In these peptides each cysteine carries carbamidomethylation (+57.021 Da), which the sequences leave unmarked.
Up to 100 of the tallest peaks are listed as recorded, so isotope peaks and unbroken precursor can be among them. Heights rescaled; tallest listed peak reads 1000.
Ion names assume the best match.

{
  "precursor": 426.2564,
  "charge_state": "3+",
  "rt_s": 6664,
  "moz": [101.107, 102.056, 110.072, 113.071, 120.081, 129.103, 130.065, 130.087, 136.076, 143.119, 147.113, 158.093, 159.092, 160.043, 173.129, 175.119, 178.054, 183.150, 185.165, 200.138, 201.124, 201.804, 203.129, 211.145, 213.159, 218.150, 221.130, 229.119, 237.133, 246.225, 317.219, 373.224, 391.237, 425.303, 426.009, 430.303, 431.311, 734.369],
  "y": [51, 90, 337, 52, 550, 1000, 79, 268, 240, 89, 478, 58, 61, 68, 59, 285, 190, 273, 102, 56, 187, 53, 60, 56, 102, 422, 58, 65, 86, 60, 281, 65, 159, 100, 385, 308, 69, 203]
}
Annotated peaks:
101.107: a1
129.103: y1-H2O
130.087: y1-NH3
136.076: immonium Y
147.113: y1
185.165: internal VL-CO
200.138: y2-H2O
201.124: y2-NH3
213.159: internal VL
218.150: y2
229.119: internal LD
317.219: y3
373.224: b3-H2O
391.237: b3
430.303: y4
734.369: b6
Top hit: KYVLDDLIVAK (99%)
Modifications: none | Elemental formula: C60H101N13O17 | Precursor mass error: +2.8 ppm | Share of listed intensity explained: 56% | Bonds covered: 6 of 10 | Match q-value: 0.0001 | Residues whose order the peaks leave open: K1-V3, L4-D6

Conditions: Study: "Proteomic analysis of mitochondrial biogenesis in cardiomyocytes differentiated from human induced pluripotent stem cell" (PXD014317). The study covers Homo sapiens and Mus musculus. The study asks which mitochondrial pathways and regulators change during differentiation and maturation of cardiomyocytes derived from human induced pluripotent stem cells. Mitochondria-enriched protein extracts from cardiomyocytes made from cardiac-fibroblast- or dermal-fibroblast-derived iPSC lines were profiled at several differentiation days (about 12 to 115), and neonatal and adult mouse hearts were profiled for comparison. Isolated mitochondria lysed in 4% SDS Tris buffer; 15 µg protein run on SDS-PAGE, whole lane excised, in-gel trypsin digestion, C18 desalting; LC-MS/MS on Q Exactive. The sample: material: iPSC-derived cardiomyocytes; time: day 39 of differentiation; extract: mitochondria-enriched protein extract. The peptides result from digestion with trypsin. Recorded on Q Exactive.